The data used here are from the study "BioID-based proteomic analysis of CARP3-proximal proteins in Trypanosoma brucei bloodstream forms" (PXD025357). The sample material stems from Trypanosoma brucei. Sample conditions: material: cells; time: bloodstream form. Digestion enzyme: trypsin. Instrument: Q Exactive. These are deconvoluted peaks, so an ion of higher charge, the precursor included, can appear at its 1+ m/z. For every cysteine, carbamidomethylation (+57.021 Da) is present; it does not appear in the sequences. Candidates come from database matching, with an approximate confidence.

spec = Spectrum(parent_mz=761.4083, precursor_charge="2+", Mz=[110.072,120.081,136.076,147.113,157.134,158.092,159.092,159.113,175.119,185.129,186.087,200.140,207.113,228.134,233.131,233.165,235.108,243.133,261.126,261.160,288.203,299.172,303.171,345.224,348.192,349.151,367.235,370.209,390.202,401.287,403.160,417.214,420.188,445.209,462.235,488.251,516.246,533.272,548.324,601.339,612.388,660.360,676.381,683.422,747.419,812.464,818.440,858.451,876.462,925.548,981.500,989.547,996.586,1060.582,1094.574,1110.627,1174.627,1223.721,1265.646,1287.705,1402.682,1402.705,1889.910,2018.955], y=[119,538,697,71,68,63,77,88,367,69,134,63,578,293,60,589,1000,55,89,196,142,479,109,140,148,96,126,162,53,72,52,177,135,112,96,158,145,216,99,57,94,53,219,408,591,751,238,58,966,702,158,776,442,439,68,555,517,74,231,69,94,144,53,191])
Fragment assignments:
175.12 → y(1)+ +R
288.20 → y(2)+ +L
401.29 → y(3)+ +I
548.32 → y(4)+ +M[+15.9949]
676.38 → y(5)+ +Q
747.42 → y(6)+ +A
876.46 → y(7)+ +E
989.55 → y(8)+ +L
1060.58 → y(9)+ +A
1174.63 → y(10)+ +N
1287.71 → y(11)+ +L
235.11 → b(2)+ +YA
348.19 → b(3)+ +L
462.24 → b(4)+ +N
533.27 → b(5)+ +A
158.09 → y(1)-NH3+
683.42 → y(6)-CH4SO+
812.46 → y(7)-CH4SO+
858.45 → y(7)-H2O+
925.55 → y(8)-CH4SO+
996.59 → y(9)-CH4SO+
1110.63 → y(10)-CH4SO+
445.21 → b(4)-NH3+
516.25 → b(5)-NH3+
207.11 → a(2)+
157.13 → int. AL-CO
185.13 → int. AL
186.09 → int. NA
200.14 → int. LN-CO
228.13 → int. LN
233.13 → int. M[+15.9949]I-CO
243.13 → int. LE
261.13 → int. M[+15.9949]I
299.17 → int. ALN
370.21 → int. ALNA
136.08 → imm Y
Top candidate: YALNALEAQM[+15.9949]ILR
Confidence in the match: 99%
Intensity explained: 74% | Species: Trypanosoma brucei | Residues whose order the peaks leave open: Y1-A2